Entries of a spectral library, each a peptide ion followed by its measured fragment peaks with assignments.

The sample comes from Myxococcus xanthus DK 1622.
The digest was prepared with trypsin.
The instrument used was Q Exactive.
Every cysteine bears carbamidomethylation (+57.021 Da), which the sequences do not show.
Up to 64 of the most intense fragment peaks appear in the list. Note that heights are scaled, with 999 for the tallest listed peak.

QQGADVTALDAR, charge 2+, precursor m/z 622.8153
BEGIN PEAKS
86.0971,167 [immonium L/I]
101.0715,259 [a1]
110.0716,81
120.0810,83
128.0819,103
129.0661,215 [int GA]
129.1024,243
136.0758,55
146.0926,167
147.1131,101
158.0924,30 [y1-NH3]
175.1193,190 [y1]
186.1239,29
187.1075,29
201.1239,51 [int VT]
211.1193,117
212.1029,184
229.1154,100
230.1502,33
232.0750,69
239.1138,184 [b2-H2O]
240.0974,328 [b2-NH3]
244.0919,126 [int GAD]
246.1561,999 [y2]
246.1817,34
248.1607,206
257.1236,112 [b2]
263.1385,182
297.1196,479 [b3-NH3]
311.1710,100
312.1554,32
323.1349,56
340.1595,75
351.1287,30
360.1310,32
361.1842,94 [y3]
367.1729,27 [b4-H2O]
368.1551,105 [b4-NH3]
376.1863,57
395.2276,90
450.2459,55
451.2303,89
452.2335,142
466.1560,104
468.2567,238
474.2699,97 [y4]
477.2328,49
482.1990,143 [b5-H2O]
483.1851,199 [b5-NH3]
484.1817,28
508.3172,27
545.3068,220 [y5]
549.7755,27 [y11-H2O++]
594.3370,195
604.3232,31
605.2997,128
613.8107,407 [prec-H2O++]
646.3525,519 [y6]
665.2906,33
745.4200,307 [y7]
860.4460,311 [y8]
931.4736,56 [y9]
981.4618,139 [b10-H2O]
988.5068,466 [y10]
END PEAKS
P(correct): 0.99